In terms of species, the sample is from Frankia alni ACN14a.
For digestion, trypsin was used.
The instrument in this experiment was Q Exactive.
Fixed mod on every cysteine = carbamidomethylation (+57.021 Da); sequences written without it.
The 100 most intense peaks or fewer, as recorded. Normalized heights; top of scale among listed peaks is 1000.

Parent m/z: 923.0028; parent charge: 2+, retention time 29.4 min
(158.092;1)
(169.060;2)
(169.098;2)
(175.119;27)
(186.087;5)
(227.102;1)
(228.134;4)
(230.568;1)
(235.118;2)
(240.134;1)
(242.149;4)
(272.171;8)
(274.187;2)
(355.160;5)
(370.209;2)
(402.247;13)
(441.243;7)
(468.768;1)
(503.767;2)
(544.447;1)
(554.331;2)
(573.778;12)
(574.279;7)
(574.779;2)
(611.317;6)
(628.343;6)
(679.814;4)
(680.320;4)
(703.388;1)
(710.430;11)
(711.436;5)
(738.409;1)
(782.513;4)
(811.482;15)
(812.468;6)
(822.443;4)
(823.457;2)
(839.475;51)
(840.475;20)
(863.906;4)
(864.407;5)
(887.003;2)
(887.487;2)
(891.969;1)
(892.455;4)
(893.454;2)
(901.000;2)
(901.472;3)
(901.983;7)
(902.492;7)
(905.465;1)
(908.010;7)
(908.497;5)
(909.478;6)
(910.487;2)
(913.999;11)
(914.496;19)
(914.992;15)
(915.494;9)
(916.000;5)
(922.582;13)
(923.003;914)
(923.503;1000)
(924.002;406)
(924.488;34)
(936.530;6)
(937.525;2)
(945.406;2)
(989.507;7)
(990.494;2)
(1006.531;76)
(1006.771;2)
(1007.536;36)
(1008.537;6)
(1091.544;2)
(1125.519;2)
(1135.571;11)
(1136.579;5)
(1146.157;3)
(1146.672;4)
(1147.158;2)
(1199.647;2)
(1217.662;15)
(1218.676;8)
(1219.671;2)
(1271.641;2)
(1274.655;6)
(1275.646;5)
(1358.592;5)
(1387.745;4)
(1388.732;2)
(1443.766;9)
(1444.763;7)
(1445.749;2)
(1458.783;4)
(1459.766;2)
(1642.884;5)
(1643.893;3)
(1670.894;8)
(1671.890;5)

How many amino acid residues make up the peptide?
17 residues in total.

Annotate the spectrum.
923.503 precursor^2+ iso1, 923.003 precursor^2+, 924.002 precursor^2+ iso2, 1006.531 y9, 839.475 b8, 1007.536 y9 iso1, 175.119 y1, 840.475 b8 iso1, 914.496 precursor-NH3^2+, 811.482 a8, 1217.662 b12, 914.992 precursor-NH3^2+ iso1, 402.247 y3, 710.430 b7, 913.999 precursor-H2O^2+, 1135.571 y10, 915.494 precursor-NH3^2+ iso2, 1443.766 b14, 1670.894 b16, 441.243 b5, 1444.763 b14 iso1, 989.507 y9-NH3, 936.530 b9, 909.478 y8, 1274.655 y11-NH3, 611.317 y5-NH3, 628.343 y5, 1008.537 y9 iso2, 1671.890 b16 iso1, 1136.579 y10 iso1, 355.160 int. PEQ, 1642.884 a16, 916.000 precursor-NH3^2+ iso3, 711.436 b7 iso1, 892.455 y8-NH3, 822.443 b8-NH3, 1458.783 y13-NH3, 242.149 b3, 1387.745 y12-NH3, 228.134 int. VQ, 1643.893 a16 iso1, 370.209 b4, 554.331 b6, 274.187 y2, 893.454 y8-NH3 iso1, 503.767 y9^2+, 910.487 y8 iso1, 1199.647 b12-H2O, 887.487 y16^2+, 227.102 int. EP, 738.409 y13^2+, 158.092 y1-NH3, 468.768 b9^2+

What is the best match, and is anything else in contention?
1. AAVQALREPPPSPEQVR - 99%

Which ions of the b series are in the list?
b3, b4, b5, b6, b7, b8, b9, b12, b14 and b16.